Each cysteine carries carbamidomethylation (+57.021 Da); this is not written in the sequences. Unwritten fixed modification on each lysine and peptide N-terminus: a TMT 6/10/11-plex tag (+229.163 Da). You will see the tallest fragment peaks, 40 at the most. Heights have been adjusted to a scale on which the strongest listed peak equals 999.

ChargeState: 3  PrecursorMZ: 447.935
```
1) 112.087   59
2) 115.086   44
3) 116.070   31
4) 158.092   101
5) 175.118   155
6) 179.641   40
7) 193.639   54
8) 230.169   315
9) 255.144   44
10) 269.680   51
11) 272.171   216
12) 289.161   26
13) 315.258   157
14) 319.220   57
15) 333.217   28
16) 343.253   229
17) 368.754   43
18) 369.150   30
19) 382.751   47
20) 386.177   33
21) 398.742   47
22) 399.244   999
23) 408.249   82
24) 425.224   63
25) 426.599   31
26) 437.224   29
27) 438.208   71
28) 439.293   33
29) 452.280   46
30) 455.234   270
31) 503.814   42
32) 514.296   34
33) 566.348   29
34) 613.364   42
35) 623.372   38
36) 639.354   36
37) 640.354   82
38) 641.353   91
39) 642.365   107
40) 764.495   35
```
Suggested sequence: RM[Oxidation]PVVIEPR
Confidence: 99%
Mods: oxidation on M2
Theoretical neutral mass: 1340.7801 Da
Share of listed intensity explained: 27%
Stretches of unproven order: M2-V4, I6-E7
Ions assigned: 112.087 is immonium R-NH3, 158.092 is y1-NH3+, 175.118 is y1+, 193.639 is b1++, 230.169 is tag ion, 255.144 is y2-NH3+, 272.171 is y2+, 426.599 is precursor-CH4SO+++, 514.296 is y4+, 613.364 is y5+, 764.495 is b5-CH4SO+

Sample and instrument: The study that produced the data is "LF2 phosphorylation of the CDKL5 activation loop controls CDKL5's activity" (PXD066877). The sample under study is from Chlamydomonas reinhardtii. Sample details: method: TMT 6-plex, Q Exactive Plus. The protein sample was treated with trypsin for digestion. The peptide ions were fragmented by HCD.